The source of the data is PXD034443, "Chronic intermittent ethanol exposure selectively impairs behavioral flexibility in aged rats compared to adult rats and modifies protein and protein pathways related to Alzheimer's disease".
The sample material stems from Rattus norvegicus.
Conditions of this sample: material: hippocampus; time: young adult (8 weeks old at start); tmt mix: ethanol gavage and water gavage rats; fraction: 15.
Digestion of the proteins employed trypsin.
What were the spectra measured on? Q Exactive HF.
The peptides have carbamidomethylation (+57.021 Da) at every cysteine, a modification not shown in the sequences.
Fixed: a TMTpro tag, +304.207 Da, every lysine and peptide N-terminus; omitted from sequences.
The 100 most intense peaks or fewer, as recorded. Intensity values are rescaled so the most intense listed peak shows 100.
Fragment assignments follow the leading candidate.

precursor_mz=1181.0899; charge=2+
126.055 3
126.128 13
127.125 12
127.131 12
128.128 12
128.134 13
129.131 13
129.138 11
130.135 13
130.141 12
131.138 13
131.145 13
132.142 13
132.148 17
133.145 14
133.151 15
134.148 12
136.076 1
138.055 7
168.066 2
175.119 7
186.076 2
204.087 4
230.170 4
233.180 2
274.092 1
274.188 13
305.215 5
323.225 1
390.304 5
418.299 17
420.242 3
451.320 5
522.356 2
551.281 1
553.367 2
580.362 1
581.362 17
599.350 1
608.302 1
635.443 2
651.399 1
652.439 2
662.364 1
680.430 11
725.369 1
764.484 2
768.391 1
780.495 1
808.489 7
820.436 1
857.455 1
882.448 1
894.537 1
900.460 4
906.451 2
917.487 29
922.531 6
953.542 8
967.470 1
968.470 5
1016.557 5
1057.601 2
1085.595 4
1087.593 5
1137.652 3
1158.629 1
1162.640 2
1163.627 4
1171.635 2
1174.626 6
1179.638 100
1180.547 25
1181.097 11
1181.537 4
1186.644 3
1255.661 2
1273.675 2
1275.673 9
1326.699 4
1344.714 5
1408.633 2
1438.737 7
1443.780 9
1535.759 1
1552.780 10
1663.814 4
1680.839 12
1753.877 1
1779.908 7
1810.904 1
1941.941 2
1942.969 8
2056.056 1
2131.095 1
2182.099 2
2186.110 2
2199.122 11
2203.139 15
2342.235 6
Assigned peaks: 126.128 is tag reporter, 127.125 is tag reporter, 127.131 is tag reporter, 128.128 is tag reporter, 128.134 is tag reporter, 129.131 is tag reporter, 129.138 is tag reporter, 130.135 is tag reporter, 130.141 is tag reporter, 131.138 is tag reporter, 131.145 is tag reporter, 132.142 is tag reporter, 132.148 is tag reporter, 133.145 is tag reporter, 133.151 is tag reporter, 134.148 is tag reporter, 175.119 is y1, 274.188 is y2, 305.215 is tag ion, 420.242 is b1, 551.281 is b2, 599.350 is y5, 608.302 is b3, 953.542 is y9, 1181.097 is p(2+), 1408.633 is b11, 1753.877 is y17, 1810.904 is y18, 1941.941 is y19
Proposed sequence: DMGPGGSFEPEPLGSPLDVR (confidence 90%)
Mass error: +0.4 ppm
Protein: Kelch repeat and BTB domain containing 11 (Kbtbd11, D4A5J1)
Taxon: Rattus norvegicus
Measured neutral mass: 2360.165 Da
Stretches of unproven order: P4-E11, P12-S15, P16-D18